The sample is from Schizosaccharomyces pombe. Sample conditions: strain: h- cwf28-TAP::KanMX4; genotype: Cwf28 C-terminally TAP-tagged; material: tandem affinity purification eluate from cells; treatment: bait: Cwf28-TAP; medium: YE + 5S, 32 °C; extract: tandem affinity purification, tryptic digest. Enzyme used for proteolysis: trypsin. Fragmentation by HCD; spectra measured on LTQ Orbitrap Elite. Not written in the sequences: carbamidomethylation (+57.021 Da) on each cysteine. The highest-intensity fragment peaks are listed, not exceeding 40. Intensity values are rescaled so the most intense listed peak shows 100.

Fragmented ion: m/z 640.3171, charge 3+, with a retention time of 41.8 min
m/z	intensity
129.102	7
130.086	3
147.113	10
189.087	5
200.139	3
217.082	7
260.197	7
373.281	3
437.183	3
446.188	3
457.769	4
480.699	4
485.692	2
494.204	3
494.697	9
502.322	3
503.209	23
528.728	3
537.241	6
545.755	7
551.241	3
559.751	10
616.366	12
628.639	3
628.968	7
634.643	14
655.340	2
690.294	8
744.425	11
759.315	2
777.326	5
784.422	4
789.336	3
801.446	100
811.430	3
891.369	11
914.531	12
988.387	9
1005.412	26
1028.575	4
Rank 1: SEKDTESNNLGQNELLK [99%]
Molecular formula: C78H131N23O33
Precursor mass error: +0.8 ppm
Bond coverage: 12 of 16
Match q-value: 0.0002
Species: Schizosaccharomyces pombe
Marked peaks: 129.102 y1-H2O; 130.086 y1-NH3; 147.113 y1; 189.087 a2; 217.082 b2; 260.197 y2; 373.281 y3; 437.183 b8-H2O++; 446.188 b8++; 457.769 y8++; 494.204 b9-H2O++; 494.697 b9-NH3++; 502.322 y4; 503.209 b9++; 551.241 b10-NH3++; 559.751 b10++; 616.366 y5; 634.643 parent-NH3+++; 690.294 b6; 744.425 y6; 759.315 b7-H2O; 777.326 b7; 784.422 y7-NH3; 801.446 y7; 891.369 b8; 914.531 y8; 988.387 b9-NH3; 1005.412 b9; 1028.575 y9